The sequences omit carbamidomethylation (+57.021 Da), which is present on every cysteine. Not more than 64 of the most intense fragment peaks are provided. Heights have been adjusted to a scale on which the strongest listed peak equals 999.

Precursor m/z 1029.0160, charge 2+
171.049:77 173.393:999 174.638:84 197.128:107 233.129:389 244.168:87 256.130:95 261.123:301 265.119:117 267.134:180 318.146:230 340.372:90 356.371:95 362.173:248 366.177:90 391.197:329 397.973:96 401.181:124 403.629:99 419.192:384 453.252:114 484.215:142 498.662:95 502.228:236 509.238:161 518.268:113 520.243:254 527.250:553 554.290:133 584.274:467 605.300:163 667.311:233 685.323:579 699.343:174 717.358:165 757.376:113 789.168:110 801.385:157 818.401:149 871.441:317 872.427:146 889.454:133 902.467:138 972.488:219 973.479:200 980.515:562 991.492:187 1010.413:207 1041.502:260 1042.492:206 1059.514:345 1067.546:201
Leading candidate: VANPATYTATSPVVTGPYTF (0.99)
Formula: C95H141N21O30
Matched intensity: 63%
From protein: Oligopeptide-binding protein AppA (appA2, A0A0D8FSY8)
Protein's organism: Ferrimicrobium acidiphilum
Neutral mass: 2056.017 Da
Ion assignments: 197.13 int(PV) | 233.13 int(PY-CO) | 256.13 int(TGP) | 261.12 int(PY) | 265.12 int(TY) | 267.13 y2 | 318.15 int(GPY) | 362.17 int(PYT) | 419.19 int(TGPY) | 453.25 b5 | 509.24 y4-H2O | 527.25 y4 | 554.29 b6 | 584.27 y5 | 605.30 int(PATYTA) | 667.31 y6-H2O | 685.32 y6 | 699.34 b7-H2O | 717.36 b7 | 801.39 b8-NH3 | 818.40 b8 | 871.44 b9-H2O | 872.43 b9-NH3 | 889.45 b9 | 972.49 b10-H2O | 973.48 b10-NH3 | 980.52 y9 | 1059.51 b11-H2O | 1067.55 y10

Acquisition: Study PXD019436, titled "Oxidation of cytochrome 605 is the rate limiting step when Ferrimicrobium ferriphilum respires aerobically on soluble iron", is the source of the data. Origin (species): Ferrimicrobium acidiphilum DSM 19497. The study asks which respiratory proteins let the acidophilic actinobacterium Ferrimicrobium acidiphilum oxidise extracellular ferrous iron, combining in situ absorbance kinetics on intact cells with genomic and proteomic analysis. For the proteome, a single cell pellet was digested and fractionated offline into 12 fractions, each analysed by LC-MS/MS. Sample details: run type: fraction series; strain: DSM 19497; material: cells; fraction: basic reverse phase fraction 11. Digestion enzyme: trypsin. Fragmentation by HCD; spectra measured on Orbitrap Fusion.